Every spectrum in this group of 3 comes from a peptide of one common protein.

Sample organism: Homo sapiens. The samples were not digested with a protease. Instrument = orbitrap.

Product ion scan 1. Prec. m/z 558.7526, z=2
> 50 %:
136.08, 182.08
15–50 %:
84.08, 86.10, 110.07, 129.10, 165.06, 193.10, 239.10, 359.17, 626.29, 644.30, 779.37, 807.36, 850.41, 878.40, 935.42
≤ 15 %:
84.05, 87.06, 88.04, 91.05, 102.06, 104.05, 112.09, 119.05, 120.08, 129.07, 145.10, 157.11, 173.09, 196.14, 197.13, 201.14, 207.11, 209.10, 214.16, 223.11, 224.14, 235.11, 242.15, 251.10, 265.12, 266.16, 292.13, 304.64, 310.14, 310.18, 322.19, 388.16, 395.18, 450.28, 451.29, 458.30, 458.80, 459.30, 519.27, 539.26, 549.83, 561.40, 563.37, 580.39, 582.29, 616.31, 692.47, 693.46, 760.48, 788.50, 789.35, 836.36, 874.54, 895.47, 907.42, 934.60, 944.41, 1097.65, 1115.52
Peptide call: RSDPTSYAGY
How sure: near certain
Ion assignments: 88.04: immonium D | 112.09: immonium R-NH3 | 129.07: internal AG | 136.08: immonium Y | 182.08: y1 | 207.11: internal YA-CO | 223.11: internal SY-CO | 235.11: internal YA | 239.10: y2 | 251.10: internal SY | 292.13: y3-H2O | 310.14: y3 | 359.17: b3 | 395.18: b7-H2O(2+) | 539.26: b5-H2O | 616.31: a6 | 626.29: b6-H2O | 644.30: b6 | 779.37: a7 | 789.35: b7-H2O | 807.36: b7 | 850.41: a8 | 878.40: b8 | 907.42: a9 | 935.42: b9

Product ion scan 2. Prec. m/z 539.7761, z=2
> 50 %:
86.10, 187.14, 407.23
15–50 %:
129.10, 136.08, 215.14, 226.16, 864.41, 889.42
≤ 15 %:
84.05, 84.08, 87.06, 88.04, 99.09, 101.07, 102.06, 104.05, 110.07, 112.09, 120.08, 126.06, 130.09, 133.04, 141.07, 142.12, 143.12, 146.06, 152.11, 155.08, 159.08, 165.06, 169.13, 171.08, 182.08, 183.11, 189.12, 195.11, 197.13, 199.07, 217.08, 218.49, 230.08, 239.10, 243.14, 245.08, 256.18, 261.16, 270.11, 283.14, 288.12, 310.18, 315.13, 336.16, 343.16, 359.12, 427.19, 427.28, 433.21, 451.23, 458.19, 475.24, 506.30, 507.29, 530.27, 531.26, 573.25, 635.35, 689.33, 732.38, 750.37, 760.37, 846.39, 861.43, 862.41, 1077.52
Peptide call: TLNDEVPKY
How sure: near certain
Ion assignments: 84.05: immonium E-H2O | 84.08: immonium K-NH3 | 86.10: immonium L/I | 87.06: immonium N | 88.04: immonium D | 102.06: immonium E | 136.08: immonium Y | 182.08: y1 | 187.14: a2 | 197.13: b2-H2O | 215.14: b2 | 217.08: internal DE-CO | 226.16: internal PK | 230.08: internal ND | 245.08: internal DE | 310.18: y2 | 343.16: internal LND | 359.12: internal NDE | 407.23: y3 | 427.19: b4-NH3 | 458.19: internal NDEV | 506.30: y4 | 531.26: parent-NH3(2+) | 573.25: b5 | 635.35: y5 | 750.37: y6 | 864.41: y7

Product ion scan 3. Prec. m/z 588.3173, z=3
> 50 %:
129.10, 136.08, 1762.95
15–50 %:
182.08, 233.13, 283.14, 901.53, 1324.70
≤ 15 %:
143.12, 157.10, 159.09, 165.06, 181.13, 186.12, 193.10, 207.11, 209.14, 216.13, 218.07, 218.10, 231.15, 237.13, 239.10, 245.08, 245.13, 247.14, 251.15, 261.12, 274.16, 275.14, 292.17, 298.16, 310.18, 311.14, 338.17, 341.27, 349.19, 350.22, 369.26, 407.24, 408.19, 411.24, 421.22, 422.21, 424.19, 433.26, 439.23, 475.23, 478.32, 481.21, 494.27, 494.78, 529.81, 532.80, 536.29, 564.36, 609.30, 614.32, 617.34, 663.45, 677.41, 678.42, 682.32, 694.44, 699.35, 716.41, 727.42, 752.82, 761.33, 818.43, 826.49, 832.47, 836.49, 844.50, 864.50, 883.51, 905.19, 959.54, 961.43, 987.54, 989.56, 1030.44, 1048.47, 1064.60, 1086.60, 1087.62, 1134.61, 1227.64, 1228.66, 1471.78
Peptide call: KYFPYYGKKLHVGY
How sure: near certain
Ion assignments: 136.08: immonium Y | 182.08: y1 | 239.10: y2 | 274.16: b2-H2O | 275.14: b2-NH3 | 292.17: b2 | 338.17: y3 | 349.19: internal YGK | 350.22: internal LHV | 407.24: internal LHVG | 408.19: internal YFP | 411.24: a3 | 421.22: b3-H2O | 422.21: b3-NH3 | 424.19: internal PYY | 439.23: b3 | 475.23: y4 | 478.32: internal KLHV | 532.80: y9(2+) | 536.29: b4 | 609.30: internal PYYGK | 614.32: y10(2+) | 682.32: b5-NH3 | 699.35: b5 | 716.41: y6 | 844.50: y7 | 901.53: y8 | 1064.60: y9 | 1227.64: y10 | 1324.70: y11 | 1471.78: y12

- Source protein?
  Sodium/potassium-transporting ATPase subunit beta-3 (ATP1B3, P54709).

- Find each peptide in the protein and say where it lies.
  TLNDEVPKY (64-72), RSDPTSYAGY (97-106), KYFPYYGKKLHVGY (213-226).

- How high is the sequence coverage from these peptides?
  33 of 279 amino acid residues (12%).